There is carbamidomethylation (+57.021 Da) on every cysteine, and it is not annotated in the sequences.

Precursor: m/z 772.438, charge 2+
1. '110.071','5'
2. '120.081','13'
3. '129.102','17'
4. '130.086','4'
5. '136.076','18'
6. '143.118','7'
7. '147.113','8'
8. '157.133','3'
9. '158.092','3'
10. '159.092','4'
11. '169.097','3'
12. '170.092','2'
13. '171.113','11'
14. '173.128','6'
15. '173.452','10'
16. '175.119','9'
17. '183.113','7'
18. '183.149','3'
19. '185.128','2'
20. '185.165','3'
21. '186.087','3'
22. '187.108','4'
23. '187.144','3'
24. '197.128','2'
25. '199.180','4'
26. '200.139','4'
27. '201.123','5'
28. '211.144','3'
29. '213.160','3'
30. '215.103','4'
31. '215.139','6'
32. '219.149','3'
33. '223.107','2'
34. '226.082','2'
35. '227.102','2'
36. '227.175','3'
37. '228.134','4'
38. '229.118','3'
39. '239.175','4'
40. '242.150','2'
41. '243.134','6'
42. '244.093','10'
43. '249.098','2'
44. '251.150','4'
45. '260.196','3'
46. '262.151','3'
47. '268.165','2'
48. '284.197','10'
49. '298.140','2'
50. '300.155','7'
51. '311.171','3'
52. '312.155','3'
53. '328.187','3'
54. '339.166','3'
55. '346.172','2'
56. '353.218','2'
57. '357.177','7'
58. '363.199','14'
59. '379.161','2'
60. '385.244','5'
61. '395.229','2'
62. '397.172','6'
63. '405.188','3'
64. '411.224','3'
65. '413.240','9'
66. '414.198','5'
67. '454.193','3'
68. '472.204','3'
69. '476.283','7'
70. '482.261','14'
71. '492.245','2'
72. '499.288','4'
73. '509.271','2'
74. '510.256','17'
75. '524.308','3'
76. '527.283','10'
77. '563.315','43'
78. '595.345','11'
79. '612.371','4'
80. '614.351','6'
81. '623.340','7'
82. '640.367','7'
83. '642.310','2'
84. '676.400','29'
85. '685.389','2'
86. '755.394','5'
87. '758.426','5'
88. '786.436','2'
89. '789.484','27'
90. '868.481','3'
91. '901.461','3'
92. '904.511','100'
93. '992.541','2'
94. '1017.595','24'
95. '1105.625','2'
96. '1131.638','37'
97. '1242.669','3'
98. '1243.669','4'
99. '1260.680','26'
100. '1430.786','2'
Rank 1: LGIENIDLISITSR (confidence 0.99)
Mods: none; Molecular formula: C67H118N18O23; Calculated monoisotopic mass: 1542.8617 Da; Intensity explained: 70%; Cleavages seen: 13 of 13; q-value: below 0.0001; Protein's organism: Sulfurospirillum multivorans; Measured neutral mass: 1542.861 Da
Matched peaks: a2 = 143.118, y1-NH3 = 158.092, b2 = 171.113, int IS-CO = 173.128, y1 = 175.119, int IS-H2O = 183.113, int IT-CO = 187.144, int IT-H2O = 197.128, int LI-CO = 199.180, int NI-CO = 200.139, int IS = 201.123, int IT = 215.139, int EN-H2O = 226.082, int LI = 227.175, int NI = 228.134, int ID = 229.118, int IE = 243.134, int EN = 244.093, y2 = 262.151, b3 = 284.197, int GIE = 300.155, int IEN-H2O = 339.166, y3-NH3 = 346.172, int IEN = 357.177, y3 = 363.199, a4 = 385.244, b4-H2O = 395.229, b4 = 413.240, int GIEN = 414.198, int ENID = 472.204, y4 = 476.283, a5 = 499.288, b5-H2O = 509.271, b5-NH3 = 510.256, b5 = 527.283, y5 = 563.315, a6 = 612.371, b6-NH3 = 623.340, b6 = 640.367, y6 = 676.400, b7 = 755.394, y7 = 789.484, b8 = 868.481, y8 = 904.511, y9 = 1017.595, y10 = 1131.638, y11-H2O = 1242.669, y11-H2O isotope = 1243.669, y11 = 1260.680, y13 = 1430.786

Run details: The study covers Sulfurospirillum multivorans and Sulfurospirillum cavolei NBRC 109482. Sample details: material: cells; extract: crude extract, short SDS gel cleanup. Digested with trypsin. Mass spectrometer Orbitrap Fusion, fragmentation HCD.